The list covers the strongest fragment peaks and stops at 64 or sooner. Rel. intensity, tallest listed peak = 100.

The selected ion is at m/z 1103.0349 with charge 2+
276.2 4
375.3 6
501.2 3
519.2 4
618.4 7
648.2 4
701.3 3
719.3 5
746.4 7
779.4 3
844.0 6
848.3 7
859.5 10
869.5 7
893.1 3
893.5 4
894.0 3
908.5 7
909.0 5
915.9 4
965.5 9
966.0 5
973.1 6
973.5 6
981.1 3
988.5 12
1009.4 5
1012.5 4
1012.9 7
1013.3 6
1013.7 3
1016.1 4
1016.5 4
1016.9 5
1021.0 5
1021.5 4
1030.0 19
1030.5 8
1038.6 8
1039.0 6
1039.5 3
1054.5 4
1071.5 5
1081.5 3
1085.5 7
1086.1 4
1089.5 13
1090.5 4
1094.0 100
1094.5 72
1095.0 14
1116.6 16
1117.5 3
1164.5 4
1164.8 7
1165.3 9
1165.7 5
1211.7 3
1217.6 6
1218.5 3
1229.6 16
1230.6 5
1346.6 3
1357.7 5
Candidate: EMEEEAEKLKELQNEVEK (secure)
Mods: none
Molecular formula: C92H153N23O37S
Matched intensity: 54%
Neutral mass: 2204.055 Da
Stretches of unproven order: N14-E15, E17-K18
Peaks accounted for: 276.2 = y2, 375.3 = y3, 618.4 = y5, 746.4 = y6, 859.5 = y7, 988.5 = y8, 1116.6 = y9, 1229.6 = y10, 1357.7 = y11, 779.4 = y13++, 844.0 = y14++, 908.5 = y15++, 973.1 = y16++, 1038.6 = y17++, 519.2 = b4, 648.2 = b5, 719.3 = b6, 848.3 = b7, 1089.5 = b9, 1217.6 = b10, 1346.6 = b11, 965.5 = b16++, 1211.7 = y10-H2O, 501.2 = b4-H2O, 701.3 = b6-H2O, 1071.5 = b9-H2O, 1094.0 = precursor-H2O++, 1090.5 = b9 13C, 1117.5 = y9 13C, 1218.5 = b10 13C, 1230.6 = y10 13C

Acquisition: The origin of the sample is Homo sapiens. Cleavage enzyme: trypsin. The spectra come from Orbitrap Fusion Lumos, and fragmentation was by HCD. Fragment m/z values are accurate only to about 0.5.